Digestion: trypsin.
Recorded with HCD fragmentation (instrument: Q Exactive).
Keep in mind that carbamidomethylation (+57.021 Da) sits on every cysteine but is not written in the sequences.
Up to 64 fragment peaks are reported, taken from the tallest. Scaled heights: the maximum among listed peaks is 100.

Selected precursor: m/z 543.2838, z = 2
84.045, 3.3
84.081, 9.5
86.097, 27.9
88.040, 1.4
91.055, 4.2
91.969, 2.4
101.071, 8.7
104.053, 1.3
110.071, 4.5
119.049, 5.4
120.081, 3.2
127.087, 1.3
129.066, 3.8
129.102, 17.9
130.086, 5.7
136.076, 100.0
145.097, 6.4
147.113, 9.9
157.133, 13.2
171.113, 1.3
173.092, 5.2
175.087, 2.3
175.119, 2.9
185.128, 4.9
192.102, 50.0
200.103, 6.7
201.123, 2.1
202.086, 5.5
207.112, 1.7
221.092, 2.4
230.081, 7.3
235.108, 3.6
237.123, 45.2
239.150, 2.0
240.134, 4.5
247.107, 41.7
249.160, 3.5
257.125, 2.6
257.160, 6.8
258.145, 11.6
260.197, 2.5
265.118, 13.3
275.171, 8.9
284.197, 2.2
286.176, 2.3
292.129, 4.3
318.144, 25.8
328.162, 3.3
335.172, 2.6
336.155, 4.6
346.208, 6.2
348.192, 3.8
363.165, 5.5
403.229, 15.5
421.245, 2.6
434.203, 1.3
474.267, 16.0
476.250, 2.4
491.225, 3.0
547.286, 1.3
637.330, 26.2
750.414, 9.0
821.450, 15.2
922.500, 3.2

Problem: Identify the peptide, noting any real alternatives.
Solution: {"YTAIYAGAQK": "99%"}

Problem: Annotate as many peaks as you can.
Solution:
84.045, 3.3 Imm-Q-17
84.081, 9.5 Imm-K-17
86.097, 27.9 Imm-L/I
88.040, 1.4 unassigned
91.055, 4.2 unassigned
91.969, 2.4 unassigned
101.071, 8.7 Imm-Q
104.053, 1.3 unassigned
110.071, 4.5 unassigned
119.049, 5.4 unassigned
120.081, 3.2 unassigned
127.087, 1.3 unassigned
129.066, 3.8 internal AG
129.102, 17.9 y1-18
130.086, 5.7 y1-17
136.076, 100.0 Imm-Y
145.097, 6.4 internal TA-28
147.113, 9.9 y1
157.133, 13.2 internal AI-28
171.113, 1.3 unassigned
173.092, 5.2 internal TA
175.087, 2.3 unassigned
175.119, 2.9 unassigned
185.128, 4.9 internal AI
192.102, 50.0 unassigned
200.103, 6.7 internal AQ
201.123, 2.1 unassigned
202.086, 5.5 unassigned
207.112, 1.7 internal YA-28
221.092, 2.4 unassigned
230.081, 7.3 unassigned
235.108, 3.6 internal YA
237.123, 45.2 a2
239.150, 2.0 unassigned
240.134, 4.5 unassigned
247.107, 41.7 b2-18
249.160, 3.5 unassigned
257.125, 2.6 internal GAQ
257.160, 6.8 y2-18
258.145, 11.6 y2-17
260.197, 2.5 unassigned
265.118, 13.3 b2
275.171, 8.9 y2
284.197, 2.2 unassigned
286.176, 2.3 internal TAI
292.129, 4.3 internal YAG
318.144, 25.8 b3-18
328.162, 3.3 internal AGAQ
335.172, 2.6 unassigned
336.155, 4.6 b3
346.208, 6.2 y3
348.192, 3.8 internal AIY
363.165, 5.5 internal YAGA
403.229, 15.5 y4
421.245, 2.6 unassigned
434.203, 1.3 unassigned
474.267, 16.0 y5
476.250, 2.4 unassigned
491.225, 3.0 unassigned
547.286, 1.3 unassigned
637.330, 26.2 y6
750.414, 9.0 y7
821.450, 15.2 y8
922.500, 3.2 y9

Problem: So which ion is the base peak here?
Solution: mz=136.076; ion=Imm-Y; description=the immonium ion of tyrosine